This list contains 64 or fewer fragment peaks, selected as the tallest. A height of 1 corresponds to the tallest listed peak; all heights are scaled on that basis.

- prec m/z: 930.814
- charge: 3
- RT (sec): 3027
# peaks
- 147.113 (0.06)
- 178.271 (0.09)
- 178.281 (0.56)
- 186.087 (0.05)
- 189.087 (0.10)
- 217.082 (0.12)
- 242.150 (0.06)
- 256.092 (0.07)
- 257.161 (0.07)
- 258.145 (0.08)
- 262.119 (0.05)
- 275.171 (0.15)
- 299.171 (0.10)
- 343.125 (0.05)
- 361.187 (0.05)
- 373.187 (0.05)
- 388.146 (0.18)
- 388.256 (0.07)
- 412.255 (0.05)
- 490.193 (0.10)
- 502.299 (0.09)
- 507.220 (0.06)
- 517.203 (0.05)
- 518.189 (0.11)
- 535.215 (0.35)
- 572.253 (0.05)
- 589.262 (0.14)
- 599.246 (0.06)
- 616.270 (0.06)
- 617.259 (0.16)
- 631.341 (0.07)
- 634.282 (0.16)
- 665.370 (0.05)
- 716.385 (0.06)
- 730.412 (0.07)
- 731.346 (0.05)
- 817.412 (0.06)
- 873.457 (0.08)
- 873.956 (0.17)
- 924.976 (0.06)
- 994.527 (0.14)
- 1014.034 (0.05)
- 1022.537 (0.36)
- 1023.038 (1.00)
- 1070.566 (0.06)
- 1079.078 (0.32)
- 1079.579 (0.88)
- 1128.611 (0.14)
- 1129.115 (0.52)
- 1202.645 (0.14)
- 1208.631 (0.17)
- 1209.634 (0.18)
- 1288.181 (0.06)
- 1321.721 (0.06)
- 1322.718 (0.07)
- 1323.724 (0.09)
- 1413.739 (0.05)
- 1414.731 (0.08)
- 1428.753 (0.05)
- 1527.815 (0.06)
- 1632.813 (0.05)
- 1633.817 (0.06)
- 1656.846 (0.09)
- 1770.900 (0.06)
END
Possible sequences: {"DTGNFVIGQILSDQSRDTIVENIQK": "confident"}
PTMs: none; Matched intensity: 40%; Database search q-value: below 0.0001
Marked peaks:
147.113  y1
189.087  a2
217.082  b2
256.092  b3-H2O
257.161  y2-H2O
258.145  y2-NH3
275.171  y2
299.171  internal IGQ
361.187  internal NFV
388.146  b4
388.256  y3
412.255  internal IGQI
502.299  y4
507.220  a5
517.203  b5-H2O
518.189  b5-NH3
535.215  b5
616.270  b6-H2O
617.259  b6-NH3
631.341  y5
634.282  b6
730.412  y6
873.457  y15++
1022.537  y18++
1070.566  y19-NH3++
1079.078  y19++
1128.611  y20++
1413.739  y12-NH3
1414.731  y12-NH3 isotope
1632.813  y14
1633.817  y14 isotope

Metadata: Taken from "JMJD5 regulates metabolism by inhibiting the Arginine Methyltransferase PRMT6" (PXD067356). The study covers Homo sapiens and Mus musculus. Recorded for this sample: genotype: JMJD5 catalytically dead mutant. Proteins were subjected to digestion with trypsin. Instrument used: Orbitrap Fusion Lumos. Fragmentation used: HCD.